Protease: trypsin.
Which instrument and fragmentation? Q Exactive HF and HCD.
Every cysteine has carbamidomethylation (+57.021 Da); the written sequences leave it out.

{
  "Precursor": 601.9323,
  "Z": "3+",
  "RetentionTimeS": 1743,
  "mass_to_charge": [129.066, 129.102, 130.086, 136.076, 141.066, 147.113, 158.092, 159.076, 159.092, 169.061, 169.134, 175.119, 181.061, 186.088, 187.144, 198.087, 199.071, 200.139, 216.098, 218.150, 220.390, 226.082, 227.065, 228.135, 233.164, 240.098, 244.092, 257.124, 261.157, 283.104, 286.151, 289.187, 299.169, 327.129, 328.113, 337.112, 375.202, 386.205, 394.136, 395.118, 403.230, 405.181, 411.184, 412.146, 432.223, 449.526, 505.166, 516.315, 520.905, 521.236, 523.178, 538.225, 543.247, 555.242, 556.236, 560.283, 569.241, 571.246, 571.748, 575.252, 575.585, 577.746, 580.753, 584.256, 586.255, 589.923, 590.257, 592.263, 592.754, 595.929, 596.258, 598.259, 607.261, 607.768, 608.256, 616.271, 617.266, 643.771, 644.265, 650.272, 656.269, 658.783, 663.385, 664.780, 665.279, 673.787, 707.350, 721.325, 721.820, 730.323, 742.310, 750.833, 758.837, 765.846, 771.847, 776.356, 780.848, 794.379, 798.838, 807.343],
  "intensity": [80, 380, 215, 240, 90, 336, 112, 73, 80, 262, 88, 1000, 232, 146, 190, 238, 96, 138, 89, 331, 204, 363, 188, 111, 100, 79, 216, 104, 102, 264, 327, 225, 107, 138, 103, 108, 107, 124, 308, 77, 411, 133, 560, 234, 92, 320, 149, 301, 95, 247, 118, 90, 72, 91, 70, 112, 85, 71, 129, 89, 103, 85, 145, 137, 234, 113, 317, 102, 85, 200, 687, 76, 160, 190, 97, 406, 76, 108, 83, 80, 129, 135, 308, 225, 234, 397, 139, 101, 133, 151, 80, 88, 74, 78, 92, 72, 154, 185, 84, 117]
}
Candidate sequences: no confident match